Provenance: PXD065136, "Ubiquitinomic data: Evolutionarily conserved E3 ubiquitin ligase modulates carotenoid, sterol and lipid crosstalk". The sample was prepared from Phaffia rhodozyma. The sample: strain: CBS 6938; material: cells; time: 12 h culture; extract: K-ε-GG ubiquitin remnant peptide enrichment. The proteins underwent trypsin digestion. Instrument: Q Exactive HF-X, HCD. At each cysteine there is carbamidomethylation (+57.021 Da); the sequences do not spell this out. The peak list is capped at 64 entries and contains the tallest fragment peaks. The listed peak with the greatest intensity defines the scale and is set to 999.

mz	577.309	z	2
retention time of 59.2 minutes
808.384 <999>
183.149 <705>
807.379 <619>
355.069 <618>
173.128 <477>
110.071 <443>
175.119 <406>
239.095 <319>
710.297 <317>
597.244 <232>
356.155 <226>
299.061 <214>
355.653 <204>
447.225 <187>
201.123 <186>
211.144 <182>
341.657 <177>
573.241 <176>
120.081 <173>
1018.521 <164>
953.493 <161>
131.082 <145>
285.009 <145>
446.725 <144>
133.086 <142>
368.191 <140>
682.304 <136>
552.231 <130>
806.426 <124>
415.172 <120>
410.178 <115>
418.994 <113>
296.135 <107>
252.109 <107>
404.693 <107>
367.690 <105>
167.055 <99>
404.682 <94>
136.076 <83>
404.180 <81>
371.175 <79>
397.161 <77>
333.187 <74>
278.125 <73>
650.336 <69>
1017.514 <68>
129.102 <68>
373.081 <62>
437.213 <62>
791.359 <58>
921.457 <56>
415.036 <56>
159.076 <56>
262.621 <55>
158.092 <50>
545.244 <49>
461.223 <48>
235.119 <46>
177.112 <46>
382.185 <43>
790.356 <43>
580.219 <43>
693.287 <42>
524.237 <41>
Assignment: TVFGVTDSISK (prob. 0.90)
Calculated mass: 1152.6027 Da
Cleavages seen: 3 of 10
Protein match: Vacuolar protein sorting-associated protein (A0A0F7SW52)
Position in protein: 2929-2939
Protein's organism: Phaffia rhodozyma
Precursor neutral mass: 1152.603 Da
Order not fixed by the main ion series: T1-V2, G4-V5, T6-K11
Explained peaks:
* 173.128 = a2
* 201.123 = b2
* 120.081 = imm. F
* 953.493 = y9
* 806.426 = y8
* 650.336 = y6
* 129.102 = y1-H2O